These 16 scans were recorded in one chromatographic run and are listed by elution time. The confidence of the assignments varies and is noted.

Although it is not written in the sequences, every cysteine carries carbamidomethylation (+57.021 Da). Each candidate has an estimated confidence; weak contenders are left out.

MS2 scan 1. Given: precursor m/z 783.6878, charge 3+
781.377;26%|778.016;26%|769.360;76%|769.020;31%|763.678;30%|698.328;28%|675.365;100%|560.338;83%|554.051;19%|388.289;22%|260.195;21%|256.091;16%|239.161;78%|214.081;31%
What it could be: no reliable match

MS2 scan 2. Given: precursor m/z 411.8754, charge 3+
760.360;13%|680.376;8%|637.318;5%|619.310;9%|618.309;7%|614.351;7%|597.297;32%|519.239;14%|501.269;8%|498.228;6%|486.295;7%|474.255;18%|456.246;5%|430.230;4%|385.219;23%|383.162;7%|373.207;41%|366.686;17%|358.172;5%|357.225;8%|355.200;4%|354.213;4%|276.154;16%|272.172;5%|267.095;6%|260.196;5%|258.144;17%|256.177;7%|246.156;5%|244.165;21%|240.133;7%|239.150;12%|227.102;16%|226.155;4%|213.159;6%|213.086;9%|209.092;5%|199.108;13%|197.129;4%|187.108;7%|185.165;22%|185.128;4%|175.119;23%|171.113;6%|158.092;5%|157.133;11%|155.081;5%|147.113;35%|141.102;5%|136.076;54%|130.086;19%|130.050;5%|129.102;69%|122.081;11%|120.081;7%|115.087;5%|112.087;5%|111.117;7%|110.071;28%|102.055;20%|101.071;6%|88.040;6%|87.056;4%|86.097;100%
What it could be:
1. VREPDYTPEK (99%)
Peak assignments:
immonium D 88.040
immonium E 102.055
immonium R-NH3 112.087
b2-NH3++ 120.081
y1-H2O+ 129.102
y1-NH3+ 130.086
immonium Y 136.076
y1+ 147.113
y3++ 187.108
b2-NH3+ 239.150
b2+ 256.177
y2-H2O+ 258.144
y2+ 276.154
y3-H2O+ 355.200
a3+ 357.225
y3+ 373.207
b3+ 385.219
y4-H2O+ 456.246
y4+ 474.255
REPD internal 498.228
b5+ 597.297
y5-H2O+ 619.310
y5+ 637.318
b6+ 760.360
Likely interfering peptide: KAATELVNEEK/3 at m/z 411.22, with b5+ 501.269, y4+ 519.239, b6+ 614.351, y5+ 618.309

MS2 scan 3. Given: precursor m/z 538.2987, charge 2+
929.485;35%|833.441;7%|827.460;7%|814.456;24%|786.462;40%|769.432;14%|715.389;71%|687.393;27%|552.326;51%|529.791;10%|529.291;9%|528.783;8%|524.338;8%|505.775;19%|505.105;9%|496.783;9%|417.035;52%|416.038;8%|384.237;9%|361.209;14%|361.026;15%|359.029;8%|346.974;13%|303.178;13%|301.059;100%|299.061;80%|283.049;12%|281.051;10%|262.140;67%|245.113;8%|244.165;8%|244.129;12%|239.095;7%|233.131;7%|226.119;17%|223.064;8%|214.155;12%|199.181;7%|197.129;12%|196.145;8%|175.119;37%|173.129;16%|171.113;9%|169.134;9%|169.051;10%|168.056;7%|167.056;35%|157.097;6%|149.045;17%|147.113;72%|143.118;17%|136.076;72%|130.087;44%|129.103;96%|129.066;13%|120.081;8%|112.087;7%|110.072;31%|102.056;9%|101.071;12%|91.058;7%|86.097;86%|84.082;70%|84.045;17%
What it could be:
1. RGIGPAYVDK (99%)
Peak assignments:
immonium K-NH3 84.082
immonium L/I 86.097
immonium R-NH3 112.087
y1-H2O+ 129.103
y1-NH3+ 130.087
immonium Y 136.076
y1+ 147.113
GPA internal 226.119
y2-H2O+ 244.129
y2-NH3+ 245.113
y2+ 262.140
y3+ 361.209
b4+ 384.237
precursor-H2O++ 529.291
precursor-H2O++ M+1 529.791
b6+ 552.326
a7+ 687.393
b7+ 715.389
a8+ 786.462
b8+ 814.456
b9+ 929.485

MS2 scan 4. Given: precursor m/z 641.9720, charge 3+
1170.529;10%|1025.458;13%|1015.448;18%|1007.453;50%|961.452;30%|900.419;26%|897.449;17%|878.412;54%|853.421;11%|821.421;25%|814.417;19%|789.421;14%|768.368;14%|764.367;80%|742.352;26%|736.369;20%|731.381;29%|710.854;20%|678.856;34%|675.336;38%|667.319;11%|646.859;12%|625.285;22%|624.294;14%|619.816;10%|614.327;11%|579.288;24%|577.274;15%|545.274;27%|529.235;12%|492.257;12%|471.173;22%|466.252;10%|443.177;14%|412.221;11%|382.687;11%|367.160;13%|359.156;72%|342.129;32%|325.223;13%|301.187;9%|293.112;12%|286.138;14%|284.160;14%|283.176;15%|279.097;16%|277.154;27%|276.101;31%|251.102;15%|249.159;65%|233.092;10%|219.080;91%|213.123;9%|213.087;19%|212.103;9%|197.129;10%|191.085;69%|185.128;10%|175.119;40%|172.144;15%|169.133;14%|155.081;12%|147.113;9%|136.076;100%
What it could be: unidentified

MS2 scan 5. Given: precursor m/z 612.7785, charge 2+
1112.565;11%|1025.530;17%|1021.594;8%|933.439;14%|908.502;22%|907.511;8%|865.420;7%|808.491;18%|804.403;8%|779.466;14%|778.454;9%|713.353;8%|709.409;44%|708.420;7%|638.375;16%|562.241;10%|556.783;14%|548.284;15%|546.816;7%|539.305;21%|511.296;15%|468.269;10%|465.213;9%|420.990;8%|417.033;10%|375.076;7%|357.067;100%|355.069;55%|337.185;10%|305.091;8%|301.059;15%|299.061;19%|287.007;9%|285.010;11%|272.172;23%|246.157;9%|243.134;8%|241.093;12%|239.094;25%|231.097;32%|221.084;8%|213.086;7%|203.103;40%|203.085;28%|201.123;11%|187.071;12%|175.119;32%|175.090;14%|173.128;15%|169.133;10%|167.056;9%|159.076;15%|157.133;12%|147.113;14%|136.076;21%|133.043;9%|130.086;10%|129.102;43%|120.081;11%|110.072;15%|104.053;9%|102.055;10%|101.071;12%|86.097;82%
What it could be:
1. SNFREGIEDAS (60%)
Peak assignments:
immonium L/I 86.097
immonium E 102.055
immonium F 120.081
y2-H2O+ 159.076
b7+ 804.403
b8+ 933.439

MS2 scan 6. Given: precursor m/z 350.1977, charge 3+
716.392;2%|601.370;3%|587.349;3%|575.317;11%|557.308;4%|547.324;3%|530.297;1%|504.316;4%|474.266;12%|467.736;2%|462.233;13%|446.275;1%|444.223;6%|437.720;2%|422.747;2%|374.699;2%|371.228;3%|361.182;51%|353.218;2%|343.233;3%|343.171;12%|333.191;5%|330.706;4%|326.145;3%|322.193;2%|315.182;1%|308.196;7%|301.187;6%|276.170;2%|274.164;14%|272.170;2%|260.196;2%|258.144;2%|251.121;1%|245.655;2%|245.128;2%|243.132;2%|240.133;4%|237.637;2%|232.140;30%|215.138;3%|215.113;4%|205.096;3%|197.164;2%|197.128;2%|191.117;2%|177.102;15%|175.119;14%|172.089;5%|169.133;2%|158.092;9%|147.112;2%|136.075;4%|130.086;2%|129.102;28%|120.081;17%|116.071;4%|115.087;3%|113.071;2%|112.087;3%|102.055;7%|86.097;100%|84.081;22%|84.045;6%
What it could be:
1. GFKEILEGR (99%)
Peak assignments:
immonium E-H2O 84.045
immonium K-NH3 84.081
immonium L/I 86.097
immonium E 102.055
immonium R-NH3 112.087
immonium F 120.081
y1-NH3+ 158.092
y3-H2O++ 172.089
y1+ 175.119
a2+ 177.102
b2+ 205.096
y2-NH3+ 215.113
EI-CO internal 215.138
y2+ 232.140
y4++ 237.637
KE-H2O internal 240.133
EI internal 243.132
KE internal 258.144
FK internal 276.170
b3-H2O+ 315.182
b3+ 333.191
y3-H2O+ 343.171
KEI-H2O internal 353.218
y3+ 361.182
KEI internal 371.228
y7++ 422.747
b4-H2O+ 444.223
b4+ 462.233
y4+ 474.266
a5+ 547.324
b5-H2O+ 557.308
b5+ 575.317
y5+ 587.349
y6+ 716.392

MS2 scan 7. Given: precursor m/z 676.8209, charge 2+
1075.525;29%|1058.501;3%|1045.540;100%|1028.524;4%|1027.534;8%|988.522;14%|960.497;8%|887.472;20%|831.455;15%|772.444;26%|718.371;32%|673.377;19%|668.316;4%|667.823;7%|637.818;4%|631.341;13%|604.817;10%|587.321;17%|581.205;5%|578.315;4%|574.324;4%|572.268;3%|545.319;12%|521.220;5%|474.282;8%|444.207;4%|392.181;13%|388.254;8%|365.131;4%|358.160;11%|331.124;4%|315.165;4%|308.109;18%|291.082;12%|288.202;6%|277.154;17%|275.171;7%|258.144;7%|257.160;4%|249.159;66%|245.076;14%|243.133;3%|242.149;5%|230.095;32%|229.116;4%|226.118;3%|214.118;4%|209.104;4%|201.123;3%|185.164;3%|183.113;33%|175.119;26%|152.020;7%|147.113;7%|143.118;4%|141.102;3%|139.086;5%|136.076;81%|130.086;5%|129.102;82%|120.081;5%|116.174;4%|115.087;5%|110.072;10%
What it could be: none found

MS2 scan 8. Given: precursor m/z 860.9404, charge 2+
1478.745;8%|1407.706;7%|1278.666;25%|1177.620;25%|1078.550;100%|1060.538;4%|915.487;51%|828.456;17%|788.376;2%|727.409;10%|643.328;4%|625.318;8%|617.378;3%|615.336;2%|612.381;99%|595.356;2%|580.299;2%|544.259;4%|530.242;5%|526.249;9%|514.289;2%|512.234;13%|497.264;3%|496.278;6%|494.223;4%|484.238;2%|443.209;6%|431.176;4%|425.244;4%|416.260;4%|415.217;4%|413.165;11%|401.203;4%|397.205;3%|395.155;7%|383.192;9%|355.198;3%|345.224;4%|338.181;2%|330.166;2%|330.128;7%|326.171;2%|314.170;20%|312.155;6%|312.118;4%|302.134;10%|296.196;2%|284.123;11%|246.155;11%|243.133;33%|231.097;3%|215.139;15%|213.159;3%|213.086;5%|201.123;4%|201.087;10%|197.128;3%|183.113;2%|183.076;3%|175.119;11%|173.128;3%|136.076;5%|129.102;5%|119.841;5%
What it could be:
1. IEAETVYSTDPVAVAR (99%)
Peak assignments:
immonium Y 136.076
TV-CO internal 173.128
y1+ 175.119
EA-H2O internal 183.076
TV-H2O internal 183.113
PV internal 197.128
EA internal 201.087
TV internal 201.123
DP internal 213.086
a2+ 215.139
ET internal 231.097
b2+ 243.133
y2+ 246.155
AET-H2O internal 284.123
AET internal 302.134
EAE-H2O internal 312.118
DPV internal 312.155
b3+ 314.170
EAE internal 330.128
ETV internal 330.166
y3+ 345.224
DPVA internal 383.192
AETV internal 401.203
a4+ 415.217
y4+ 416.260
EAET internal 431.176
b4+ 443.209
b5-H2O+ 526.249
b5+ 544.259
y6-NH3+ 595.356
y6+ 612.381
a6+ 615.336
b6-H2O+ 625.318
b6+ 643.328
y7+ 727.409
b7-H2O+ 788.376
y8+ 828.456
y9+ 915.487
y10-H2O+ 1060.538
y10+ 1078.550
y11+ 1177.620
y12+ 1278.666
y13+ 1407.706
y14+ 1478.745

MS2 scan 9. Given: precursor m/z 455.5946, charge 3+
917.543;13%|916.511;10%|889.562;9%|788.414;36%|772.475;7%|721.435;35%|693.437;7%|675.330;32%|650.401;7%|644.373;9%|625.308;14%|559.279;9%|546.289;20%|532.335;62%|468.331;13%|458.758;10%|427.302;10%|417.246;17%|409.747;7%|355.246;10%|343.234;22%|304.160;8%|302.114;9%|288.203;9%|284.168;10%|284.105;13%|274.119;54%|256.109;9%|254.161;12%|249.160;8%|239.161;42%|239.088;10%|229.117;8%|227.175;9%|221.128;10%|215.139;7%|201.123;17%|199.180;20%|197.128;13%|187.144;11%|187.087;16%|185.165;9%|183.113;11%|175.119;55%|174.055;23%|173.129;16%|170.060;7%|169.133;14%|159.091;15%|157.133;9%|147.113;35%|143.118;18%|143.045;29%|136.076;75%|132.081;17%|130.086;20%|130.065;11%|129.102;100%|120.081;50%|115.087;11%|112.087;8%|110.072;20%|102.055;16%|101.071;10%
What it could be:
1. DWPRPVSLAPVK (90%)
Peak assignments:
immonium R-NH3 112.087
y1-H2O+ 129.102
y1-NH3+ 130.086
y1+ 147.113
immonium W 159.091
a2+ 274.119
b2-H2O+ 284.105
b2+ 302.114
y3+ 343.234
y10++ 532.335

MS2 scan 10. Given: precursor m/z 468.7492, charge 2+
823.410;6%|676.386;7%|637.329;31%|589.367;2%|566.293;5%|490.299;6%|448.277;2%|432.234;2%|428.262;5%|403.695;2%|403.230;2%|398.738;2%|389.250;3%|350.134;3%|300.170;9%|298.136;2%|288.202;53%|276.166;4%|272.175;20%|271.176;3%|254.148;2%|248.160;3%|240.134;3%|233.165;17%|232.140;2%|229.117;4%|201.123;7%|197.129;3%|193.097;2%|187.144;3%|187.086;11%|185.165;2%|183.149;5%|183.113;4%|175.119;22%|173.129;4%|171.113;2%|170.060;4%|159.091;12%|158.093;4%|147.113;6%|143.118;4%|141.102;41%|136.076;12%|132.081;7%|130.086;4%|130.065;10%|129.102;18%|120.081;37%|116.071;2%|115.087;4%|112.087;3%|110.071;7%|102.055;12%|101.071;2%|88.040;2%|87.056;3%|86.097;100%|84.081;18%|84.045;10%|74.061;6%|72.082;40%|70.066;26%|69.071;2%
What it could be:
1. LWAYDIR (50%)
2. IWAYDIR (50%)
Leucine and isoleucine cannot be told apart here.
Peak assignments under the best match:
immonium L/I 86.097
immonium D 88.040
immonium R-NH3 112.087
immonium Y 136.076
y1-NH3+ 158.093
immonium W 159.091
y1+ 175.119
DI-CO internal 201.123
DI internal 229.117
y2-NH3+ 271.176
a2+ 272.175
y2+ 288.202
b2+ 300.170
AYD internal 350.134
y3+ 403.230
y6-NH3++ 403.695
y4+ 566.293
y5+ 637.329
y6+ 823.410

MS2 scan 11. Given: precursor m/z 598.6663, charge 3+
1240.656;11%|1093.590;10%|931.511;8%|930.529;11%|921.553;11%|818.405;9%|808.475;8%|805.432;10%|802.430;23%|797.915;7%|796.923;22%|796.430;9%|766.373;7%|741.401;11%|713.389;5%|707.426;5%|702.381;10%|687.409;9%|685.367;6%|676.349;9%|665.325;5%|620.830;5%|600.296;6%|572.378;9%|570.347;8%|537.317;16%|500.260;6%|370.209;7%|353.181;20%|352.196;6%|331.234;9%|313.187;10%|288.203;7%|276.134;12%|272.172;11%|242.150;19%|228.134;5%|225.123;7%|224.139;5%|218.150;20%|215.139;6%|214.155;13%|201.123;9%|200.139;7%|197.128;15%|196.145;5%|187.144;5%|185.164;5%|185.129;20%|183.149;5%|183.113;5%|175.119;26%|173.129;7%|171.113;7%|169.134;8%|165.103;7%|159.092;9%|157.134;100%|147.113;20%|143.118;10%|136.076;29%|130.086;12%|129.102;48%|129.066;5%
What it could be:
1. AIQLQFYKDDQLLAK (99%)
Peak assignments:
y1-H2O+ 129.102
y1-NH3+ 130.086
immonium Y 136.076
y1+ 147.113
a2+ 157.134
b2+ 185.129
y2-H2O+ 200.139
y2-NH3+ 201.123
IQ-CO internal 214.155
y2+ 218.150
IQ internal 242.150
QF internal 276.134
b3+ 313.187
y3+ 331.234
QLQ internal 370.209
y5+ 572.378
y10++ 620.830
y11-NH3++ 676.349
y6+ 687.409
y12++ 741.401
y13-H2O++ 796.430
y13-NH3++ 796.923
y7+ 802.430
y13++ 805.432
y8+ 930.529
y9+ 1093.590
y10+ 1240.656

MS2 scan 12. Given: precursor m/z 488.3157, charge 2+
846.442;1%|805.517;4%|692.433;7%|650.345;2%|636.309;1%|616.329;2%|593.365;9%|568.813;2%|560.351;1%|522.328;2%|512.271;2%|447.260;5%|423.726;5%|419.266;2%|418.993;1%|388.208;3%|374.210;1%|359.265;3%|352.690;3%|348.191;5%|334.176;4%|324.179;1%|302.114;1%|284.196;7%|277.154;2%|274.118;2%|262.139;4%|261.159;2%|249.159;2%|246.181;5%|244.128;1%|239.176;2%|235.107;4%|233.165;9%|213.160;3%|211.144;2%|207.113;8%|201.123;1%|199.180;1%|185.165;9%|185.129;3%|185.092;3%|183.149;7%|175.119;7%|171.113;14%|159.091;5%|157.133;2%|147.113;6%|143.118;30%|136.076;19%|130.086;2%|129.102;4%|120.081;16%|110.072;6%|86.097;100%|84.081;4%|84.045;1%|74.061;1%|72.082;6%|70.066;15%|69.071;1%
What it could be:
1. GLLVAYLVK (99%)
Peak assignments:
immonium V 72.082
immonium K-NH3 84.081
immonium L/I 86.097
y1-H2O+ 129.102
y1-NH3+ 130.086
immonium Y 136.076
a2+ 143.118
y1+ 147.113
b2+ 171.113
LV-CO internal 185.165
AY-CO internal 207.113
LV internal 213.160
AY internal 235.107
y2+ 246.181
YL-CO internal 249.159
YL internal 277.154
b3+ 284.196
VAY internal 334.176
AYL internal 348.191
y3+ 359.265
LVAY internal 447.260
y4+ 522.328
y5+ 593.365
y6+ 692.433
y7+ 805.517

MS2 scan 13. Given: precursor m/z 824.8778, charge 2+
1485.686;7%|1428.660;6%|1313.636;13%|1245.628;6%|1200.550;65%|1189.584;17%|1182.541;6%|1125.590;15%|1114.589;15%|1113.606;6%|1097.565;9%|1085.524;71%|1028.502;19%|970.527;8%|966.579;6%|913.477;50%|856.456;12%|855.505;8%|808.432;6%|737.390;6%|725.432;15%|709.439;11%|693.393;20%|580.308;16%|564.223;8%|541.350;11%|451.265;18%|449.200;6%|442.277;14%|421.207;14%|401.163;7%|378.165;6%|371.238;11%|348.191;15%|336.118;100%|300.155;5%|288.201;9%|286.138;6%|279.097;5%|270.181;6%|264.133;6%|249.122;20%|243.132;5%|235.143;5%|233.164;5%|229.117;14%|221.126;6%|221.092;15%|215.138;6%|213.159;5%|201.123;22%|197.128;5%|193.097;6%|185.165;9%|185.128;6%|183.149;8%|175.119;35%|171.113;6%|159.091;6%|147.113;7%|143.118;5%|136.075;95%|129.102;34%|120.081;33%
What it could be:
1. YGDLDGDGYLEYLR (99%)
Peak assignments:
immonium Y 136.075
y1+ 175.119
a2+ 193.097
DL-CO internal 201.123
LE-CO internal 215.138
b2+ 221.092
DL internal 229.117
LE internal 243.132
GDL internal 286.138
y2+ 288.201
b3+ 336.118
GDLD internal 401.163
a4+ 421.207
b4+ 449.200
y3+ 451.265
b5+ 564.223
y4+ 580.308
y5+ 693.393
y6+ 856.456
y7+ 913.477
y8+ 1028.502
y9+ 1085.524
y10-H2O+ 1182.541
y10+ 1200.550
y11+ 1313.636
y12+ 1428.660
y13+ 1485.686

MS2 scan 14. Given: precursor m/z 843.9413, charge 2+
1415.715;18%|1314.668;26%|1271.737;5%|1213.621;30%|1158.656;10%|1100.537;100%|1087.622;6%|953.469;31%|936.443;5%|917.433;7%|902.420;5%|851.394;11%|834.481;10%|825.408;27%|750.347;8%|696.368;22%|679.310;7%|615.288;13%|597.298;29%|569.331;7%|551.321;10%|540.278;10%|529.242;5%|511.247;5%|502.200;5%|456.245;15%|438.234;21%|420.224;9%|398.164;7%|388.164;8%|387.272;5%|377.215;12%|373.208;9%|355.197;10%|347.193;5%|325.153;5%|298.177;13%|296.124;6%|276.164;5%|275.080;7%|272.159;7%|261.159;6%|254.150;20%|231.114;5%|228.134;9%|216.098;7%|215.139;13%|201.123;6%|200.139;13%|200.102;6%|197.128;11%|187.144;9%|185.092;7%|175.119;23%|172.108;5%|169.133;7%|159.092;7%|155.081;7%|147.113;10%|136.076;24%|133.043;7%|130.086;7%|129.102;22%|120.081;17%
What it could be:
1. GTITTIFQEVGYTTR (99%)
Peak assignments:
immonium F 120.081
immonium Y 136.076
y1+ 175.119
TI-CO internal 187.144
TI-H2O internal 197.128
TI internal 215.139
b3-H2O+ 254.150
IF internal 261.159
b3+ 272.159
y2+ 276.164
b4-H2O+ 355.197
b4+ 373.208
y3+ 377.215
b5-H2O+ 456.245
y4+ 540.278
b6-H2O+ 569.331
y5+ 597.298
y6+ 696.368
y7+ 825.408
y8-NH3+ 936.443
y8+ 953.469
y9+ 1100.537
y10+ 1213.621
y11+ 1314.668
y12+ 1415.715

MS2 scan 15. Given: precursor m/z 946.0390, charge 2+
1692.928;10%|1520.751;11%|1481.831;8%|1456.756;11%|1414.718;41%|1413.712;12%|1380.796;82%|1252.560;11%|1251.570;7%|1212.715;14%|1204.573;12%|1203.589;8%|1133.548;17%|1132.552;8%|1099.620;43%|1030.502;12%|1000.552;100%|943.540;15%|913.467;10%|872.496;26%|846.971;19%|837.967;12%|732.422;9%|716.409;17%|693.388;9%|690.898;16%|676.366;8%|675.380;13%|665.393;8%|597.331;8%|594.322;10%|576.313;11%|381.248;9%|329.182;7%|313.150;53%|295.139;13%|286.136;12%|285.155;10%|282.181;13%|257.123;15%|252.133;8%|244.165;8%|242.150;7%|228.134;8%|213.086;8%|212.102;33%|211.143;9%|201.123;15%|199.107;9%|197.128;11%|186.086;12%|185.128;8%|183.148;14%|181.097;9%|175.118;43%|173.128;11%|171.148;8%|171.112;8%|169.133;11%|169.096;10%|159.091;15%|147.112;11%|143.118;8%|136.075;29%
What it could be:
1. VVPNTPALVGAGVSALAAGAR (99%)
Peak assignments:
PA internal 169.096
VP-CO internal 169.133
TP-CO internal 171.112
a2+ 171.148
y1+ 175.118
TP-H2O internal 181.097
AL internal 185.128
GAG internal 186.086
VP internal 197.128
TP internal 199.107
PN internal 212.102
VGA internal 228.134
PAL internal 282.181
VGAG internal 285.155
PNT-H2O internal 295.139
PNT internal 313.150
PALV internal 381.248
PNTPAL internal 594.322
y16++ 690.898
y8+ 716.409
y17-H2O++ 732.422
y19-H2O++ 837.967
y19++ 846.971
y10+ 872.496
y11+ 943.540
y12+ 1000.552
y13+ 1099.620
y14+ 1212.715
y16+ 1380.796
y17+ 1481.831
y19+ 1692.928

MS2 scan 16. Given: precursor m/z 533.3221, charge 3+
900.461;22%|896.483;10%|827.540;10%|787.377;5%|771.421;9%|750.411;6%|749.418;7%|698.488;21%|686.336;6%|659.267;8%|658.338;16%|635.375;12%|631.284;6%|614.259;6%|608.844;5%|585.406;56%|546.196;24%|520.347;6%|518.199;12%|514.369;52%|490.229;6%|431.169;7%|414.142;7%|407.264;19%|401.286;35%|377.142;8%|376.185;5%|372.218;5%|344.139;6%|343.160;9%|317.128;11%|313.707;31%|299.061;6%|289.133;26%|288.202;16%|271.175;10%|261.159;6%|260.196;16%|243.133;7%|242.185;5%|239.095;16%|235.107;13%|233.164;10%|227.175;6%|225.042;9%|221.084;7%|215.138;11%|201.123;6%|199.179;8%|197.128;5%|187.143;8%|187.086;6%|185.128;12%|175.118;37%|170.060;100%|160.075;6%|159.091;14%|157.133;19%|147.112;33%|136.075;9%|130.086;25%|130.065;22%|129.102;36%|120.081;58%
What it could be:
1. LTDKEALELAIILR (99%)
Peak assignments:
y1+ 175.118
a2+ 187.143
b2-H2O+ 197.128
b2+ 215.138
y2-NH3+ 271.175
y2+ 288.202
y3+ 401.286
y4+ 514.369
y5+ 585.406
b6+ 658.338
y6+ 698.488
b7+ 771.421
y7+ 827.540
b8+ 900.461

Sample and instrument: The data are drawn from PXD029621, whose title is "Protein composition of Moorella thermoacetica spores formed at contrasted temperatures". Sample from Moorella thermoacetica ATCC 39073. Sample conditions: strain: ATCC 39073; material: spores; treatment: sporulation at 55 °C; medium: meat liver agar; extract: total spore protein extract. Enzyme: trypsin. Instrument: Exactive Plus, HCD.